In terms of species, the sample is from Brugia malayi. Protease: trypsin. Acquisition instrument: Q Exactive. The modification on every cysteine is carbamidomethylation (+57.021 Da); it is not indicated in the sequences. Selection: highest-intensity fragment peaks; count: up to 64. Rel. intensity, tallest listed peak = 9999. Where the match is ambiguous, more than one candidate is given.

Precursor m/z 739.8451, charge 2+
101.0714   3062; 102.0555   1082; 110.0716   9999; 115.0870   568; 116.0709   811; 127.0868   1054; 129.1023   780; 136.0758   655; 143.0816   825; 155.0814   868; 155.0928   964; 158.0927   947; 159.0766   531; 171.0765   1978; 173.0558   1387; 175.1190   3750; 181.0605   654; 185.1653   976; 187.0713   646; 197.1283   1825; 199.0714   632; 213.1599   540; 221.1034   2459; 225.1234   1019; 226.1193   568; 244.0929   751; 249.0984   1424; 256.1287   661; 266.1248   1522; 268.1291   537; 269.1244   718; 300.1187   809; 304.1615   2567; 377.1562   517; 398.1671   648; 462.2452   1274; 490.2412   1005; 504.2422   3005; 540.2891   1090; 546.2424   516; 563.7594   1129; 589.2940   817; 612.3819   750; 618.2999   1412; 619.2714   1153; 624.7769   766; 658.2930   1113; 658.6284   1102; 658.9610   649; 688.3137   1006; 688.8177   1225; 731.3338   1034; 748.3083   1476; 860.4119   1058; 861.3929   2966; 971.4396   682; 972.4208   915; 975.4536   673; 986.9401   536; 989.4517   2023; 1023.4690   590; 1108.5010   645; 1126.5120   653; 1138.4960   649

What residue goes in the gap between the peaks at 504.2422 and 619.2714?
The spacing of 115.0292 matches aspartate (D), whose residue mass is 115.0269.

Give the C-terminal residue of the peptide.
The residue is arginine (R).

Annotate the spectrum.
175.1190: y1 +R, 304.1615: y2 +E, 504.2422: y4 +AE, 619.2714: y5 +D, 748.3083: y6 +E, 861.3929: y7 +L, 989.4517: y8 +Q, 1126.5120: y9 +H, 563.7594: y9²⁺, 225.1234: b2 +[Gln->pyro-Glu]-QI, 490.2412: b4 +QH, 618.2999: b5 +Q, 975.4536: b8 +LED, 158.0927: y1-NH3, 971.4396: y8-H2O, 972.4208: y8-NH3, 1108.5010: y9-H2O, 197.1283: a2, 462.2452: a4, 731.3338: prec-NH3²⁺, 159.0766: internal DA-CO, 187.0713: internal DA, 266.1248: internal QH, 101.0714: imm Q, 102.0555: imm E, 110.0716: imm H

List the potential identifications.
[Gln->pyro-Glu]-QIQHQLEDAEER (99%)

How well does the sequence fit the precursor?
The calculated m/z is 739.8471, so the error is -2.8 ppm.

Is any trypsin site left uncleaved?
The peptide contains none.

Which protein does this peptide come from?
Bm3307 (bma-unc-54.1, A0A0H5S2M8), residues 1835 to 1846; number of other genes with the same peptide: 3.

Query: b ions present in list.
b2, b4, b5 and b8.